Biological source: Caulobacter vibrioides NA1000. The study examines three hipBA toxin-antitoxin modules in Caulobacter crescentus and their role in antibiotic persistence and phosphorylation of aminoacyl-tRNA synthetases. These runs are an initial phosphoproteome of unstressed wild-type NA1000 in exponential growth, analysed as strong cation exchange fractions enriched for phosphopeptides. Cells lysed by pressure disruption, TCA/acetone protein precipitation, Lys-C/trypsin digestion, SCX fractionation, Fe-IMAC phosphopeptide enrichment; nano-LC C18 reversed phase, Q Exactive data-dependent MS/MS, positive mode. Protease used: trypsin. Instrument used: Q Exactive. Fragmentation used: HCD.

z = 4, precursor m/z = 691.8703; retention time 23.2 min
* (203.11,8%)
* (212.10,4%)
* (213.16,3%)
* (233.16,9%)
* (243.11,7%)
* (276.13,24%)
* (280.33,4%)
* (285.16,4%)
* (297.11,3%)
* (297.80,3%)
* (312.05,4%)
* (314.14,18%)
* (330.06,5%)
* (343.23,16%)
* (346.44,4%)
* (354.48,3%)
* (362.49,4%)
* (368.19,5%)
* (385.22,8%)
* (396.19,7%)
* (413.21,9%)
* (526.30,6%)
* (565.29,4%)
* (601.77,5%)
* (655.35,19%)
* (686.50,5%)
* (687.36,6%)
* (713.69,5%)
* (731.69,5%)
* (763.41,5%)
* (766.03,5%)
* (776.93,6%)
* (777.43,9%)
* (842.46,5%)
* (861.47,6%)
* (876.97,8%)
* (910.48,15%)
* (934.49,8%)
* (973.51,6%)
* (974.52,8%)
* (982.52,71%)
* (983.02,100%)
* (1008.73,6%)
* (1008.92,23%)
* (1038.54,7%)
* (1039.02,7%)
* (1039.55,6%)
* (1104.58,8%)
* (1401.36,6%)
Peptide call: AGGQVLFQPNAEVVHLGHTSLEHPVK (0.90)
Modifications: none
Monoisotopic mass: 2763.4456 Da
Matched intensity: 58%
Backbone bonds with an ion: 8 of 25
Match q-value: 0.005
Species: Caulobacter vibrioides
Neutral mass: 2763.452 Da
Peak labels: 343.23: y3, 1104.58: y10, 776.93: y14^2, 876.97: y16^2, 982.52: y18^2, 655.35: y18^3, 314.14: b4, 413.21: b5, 526.30: b6, 973.51: y18-18^2, 396.19: b5-17, 385.22: a5, 243.11: int(GGQ), 285.16: int(GQV), 777.43: y14^2+i, 983.02: y18^2+i